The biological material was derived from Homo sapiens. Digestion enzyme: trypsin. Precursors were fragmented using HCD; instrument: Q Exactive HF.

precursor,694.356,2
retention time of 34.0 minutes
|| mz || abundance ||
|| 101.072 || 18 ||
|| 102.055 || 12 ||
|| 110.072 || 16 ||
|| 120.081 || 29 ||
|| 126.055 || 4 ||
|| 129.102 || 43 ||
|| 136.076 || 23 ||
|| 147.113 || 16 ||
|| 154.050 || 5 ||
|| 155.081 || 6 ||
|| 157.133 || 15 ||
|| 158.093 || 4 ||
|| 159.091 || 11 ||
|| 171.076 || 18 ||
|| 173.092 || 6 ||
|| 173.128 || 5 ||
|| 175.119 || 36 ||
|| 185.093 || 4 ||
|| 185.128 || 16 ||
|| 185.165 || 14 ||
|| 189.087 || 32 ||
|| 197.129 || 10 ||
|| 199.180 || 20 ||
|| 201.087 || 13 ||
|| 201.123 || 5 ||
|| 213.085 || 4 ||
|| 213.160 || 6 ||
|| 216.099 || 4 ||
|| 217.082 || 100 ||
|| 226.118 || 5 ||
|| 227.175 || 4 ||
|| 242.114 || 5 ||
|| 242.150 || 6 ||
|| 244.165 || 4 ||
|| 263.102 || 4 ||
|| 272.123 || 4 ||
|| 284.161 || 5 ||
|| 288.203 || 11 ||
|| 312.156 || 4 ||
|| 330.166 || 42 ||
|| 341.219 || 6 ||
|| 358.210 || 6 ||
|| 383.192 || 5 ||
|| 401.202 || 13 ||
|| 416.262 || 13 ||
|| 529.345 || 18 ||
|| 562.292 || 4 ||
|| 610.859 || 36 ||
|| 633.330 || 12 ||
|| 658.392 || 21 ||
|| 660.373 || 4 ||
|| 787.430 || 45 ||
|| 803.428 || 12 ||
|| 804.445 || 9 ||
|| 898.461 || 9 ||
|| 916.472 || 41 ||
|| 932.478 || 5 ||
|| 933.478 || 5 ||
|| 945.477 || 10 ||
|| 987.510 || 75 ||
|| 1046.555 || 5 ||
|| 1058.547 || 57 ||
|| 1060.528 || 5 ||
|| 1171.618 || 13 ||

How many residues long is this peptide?
12 residues.

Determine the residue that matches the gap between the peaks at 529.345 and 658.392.
Peak-to-peak difference 129.047; matches glutamate (E), residue mass 129.043.

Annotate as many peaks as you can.
175.12: y1
288.20: y2
416.26: y3
529.35: y4
658.39: y5
787.43: y6
916.47: y7
987.51: y8
1058.55: y9
217.08: b2
330.17: b3
401.20: b4
158.09: y1-NH3
898.46: y7-H2O
312.16: b3-H2O
383.19: b4-H2O
189.09: a2
157.13: int LA-CO
173.09: int AE-CO
185.13: int LA
201.09: int AE
242.15: int IQ
272.12: int AAE
101.07: imm(Q)
102.06: imm(E)

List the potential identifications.
SELAAEEEIQLR (confident, 99%)